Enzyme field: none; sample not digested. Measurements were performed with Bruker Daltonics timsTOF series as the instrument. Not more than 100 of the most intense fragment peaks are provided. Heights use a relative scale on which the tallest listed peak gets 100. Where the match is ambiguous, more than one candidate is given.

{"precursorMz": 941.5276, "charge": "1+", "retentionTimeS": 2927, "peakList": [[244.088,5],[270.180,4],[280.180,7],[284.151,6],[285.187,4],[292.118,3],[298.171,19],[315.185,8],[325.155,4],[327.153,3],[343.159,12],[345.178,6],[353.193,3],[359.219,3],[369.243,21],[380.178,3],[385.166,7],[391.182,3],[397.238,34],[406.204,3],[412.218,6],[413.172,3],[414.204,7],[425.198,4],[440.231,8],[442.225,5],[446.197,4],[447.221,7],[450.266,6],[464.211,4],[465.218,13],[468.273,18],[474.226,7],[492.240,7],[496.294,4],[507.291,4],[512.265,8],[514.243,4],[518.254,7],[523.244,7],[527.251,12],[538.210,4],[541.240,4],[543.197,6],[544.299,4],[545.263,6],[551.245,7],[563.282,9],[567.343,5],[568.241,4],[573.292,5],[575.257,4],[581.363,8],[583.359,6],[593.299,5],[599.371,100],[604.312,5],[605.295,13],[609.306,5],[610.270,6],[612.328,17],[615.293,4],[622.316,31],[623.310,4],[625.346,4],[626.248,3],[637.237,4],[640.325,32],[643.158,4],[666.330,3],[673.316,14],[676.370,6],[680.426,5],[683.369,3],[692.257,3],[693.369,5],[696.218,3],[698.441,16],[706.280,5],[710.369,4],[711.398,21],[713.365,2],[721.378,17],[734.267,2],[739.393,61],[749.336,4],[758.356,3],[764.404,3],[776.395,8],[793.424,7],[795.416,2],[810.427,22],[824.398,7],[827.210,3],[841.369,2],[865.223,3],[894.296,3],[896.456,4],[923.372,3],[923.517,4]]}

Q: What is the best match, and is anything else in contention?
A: DQVPSLVAL
Match probability: 99%
Other contenders: none in contention

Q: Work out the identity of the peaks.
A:
y(6): 599.371
y(7): 698.441
b(2): 244.088
b(3): 343.159
b(6): 640.325
b(7): 739.393
b(8): 810.427
y(6)-H2O: 581.363
y(7)-H2O: 680.426
b(6)-H2O: 622.316
b(7)-H2O: 721.378
a(6): 612.328
a(7): 711.398
parent-H2O: 923.517
internal PSL: 298.171
internal VPSL: 397.238
internal QVPS: 412.218
internal PSLVA: 468.273
b(6)-H2O iso1: 623.310

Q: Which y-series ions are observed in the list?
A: y6 and y7.

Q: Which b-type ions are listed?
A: b2, b3, b6, b7 and b8.

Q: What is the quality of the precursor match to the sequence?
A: Theoretical m/z = 941.5302, thus error = -2.8 ppm.

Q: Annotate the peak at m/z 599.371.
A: m/z 599.371 is labelled y(6), which refers to the last 6 residues (PSLVAL), charge 1+.